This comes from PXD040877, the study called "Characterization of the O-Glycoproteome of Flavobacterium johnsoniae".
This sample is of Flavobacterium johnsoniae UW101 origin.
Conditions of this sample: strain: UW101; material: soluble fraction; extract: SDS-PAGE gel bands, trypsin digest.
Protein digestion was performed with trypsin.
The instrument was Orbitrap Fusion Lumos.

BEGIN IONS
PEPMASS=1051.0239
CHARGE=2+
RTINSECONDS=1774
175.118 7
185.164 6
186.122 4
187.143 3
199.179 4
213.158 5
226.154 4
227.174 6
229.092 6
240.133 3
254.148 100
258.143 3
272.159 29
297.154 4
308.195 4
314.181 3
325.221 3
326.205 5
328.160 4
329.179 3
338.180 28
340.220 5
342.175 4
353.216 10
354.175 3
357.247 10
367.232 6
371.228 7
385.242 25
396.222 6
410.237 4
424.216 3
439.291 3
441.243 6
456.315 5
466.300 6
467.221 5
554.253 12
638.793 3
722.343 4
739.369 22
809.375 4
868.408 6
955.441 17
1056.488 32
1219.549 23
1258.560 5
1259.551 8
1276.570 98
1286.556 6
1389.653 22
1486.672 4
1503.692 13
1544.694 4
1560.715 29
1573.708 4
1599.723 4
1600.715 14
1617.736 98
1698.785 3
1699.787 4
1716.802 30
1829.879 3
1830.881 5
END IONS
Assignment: GTILVGGNIGYTSEK[+57.0215]SEYR
P(correct): 90%
Modifications: carbamidomethylation on K15
Calculated mass: 2100.0487 Da
Bond coverage: 16 of 18
Protein match: Outer membrane protein beta-barrel domain-containing protein (Fjoh_1517, A5FJR6)
Taxon: Flavobacterium johnsoniae
Neutral mass: 2100.033 Da
Order taken from the database: G1-I3
Fragment ions:
ion	m/z
y1	175.118
y2	338.180
y3	467.221
y4	554.253
y5	739.369
y6	868.408
y7	955.441
y8	1056.488
y9	1219.549
y10	1276.570
y10^2	638.793
y11	1389.653
y12	1503.692
y13	1560.715
y14	1617.736
y14^2	809.375
y15	1716.802
y16	1829.879
b3	272.159
b4	385.242
y5-NH3	722.343
y10-H2O	1258.560
y10-NH3	1259.551
y12-NH3	1486.672
y14-H2O	1599.723
y14-NH3	1600.715
y15-H2O	1698.785
y15-NH3	1699.787
b3-H2O	254.148
b4-H2O	367.232
b5-H2O	466.300
a4	357.247
internal LV-CO	185.164
internal IL-CO	199.179
internal LV	213.158
internal IL	227.174
internal GGN	229.092
internal VGGN	328.160
internal GGNI	342.175
y16 iso1	1830.881